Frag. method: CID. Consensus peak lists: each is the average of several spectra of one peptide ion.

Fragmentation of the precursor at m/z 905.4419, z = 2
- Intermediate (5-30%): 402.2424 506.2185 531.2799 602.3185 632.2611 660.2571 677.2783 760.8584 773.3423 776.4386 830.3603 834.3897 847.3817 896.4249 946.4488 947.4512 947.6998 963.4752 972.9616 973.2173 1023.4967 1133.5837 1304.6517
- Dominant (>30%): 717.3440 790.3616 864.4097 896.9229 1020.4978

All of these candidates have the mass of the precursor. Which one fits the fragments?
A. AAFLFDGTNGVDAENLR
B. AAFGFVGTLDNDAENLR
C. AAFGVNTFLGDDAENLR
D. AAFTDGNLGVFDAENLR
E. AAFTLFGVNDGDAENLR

It is D, AAFTDGNLGVFDAENLR.

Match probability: 0.99
Assignments:
402.24 y3
506.22 b5
531.28 y4
602.32 y5
660.26 b7-NH3
677.28 b7
717.34 y6
760.86 y14++
773.34 b8-NH3
790.36 b8
830.36 b9-NH3
834.39 y15++
847.38 b9
864.41 y7
896.42 precursor-H2O++
896.92 precursor-NH3++
946.45 b10
963.48 y8
1020.50 y9
1133.58 y10
1304.65 y12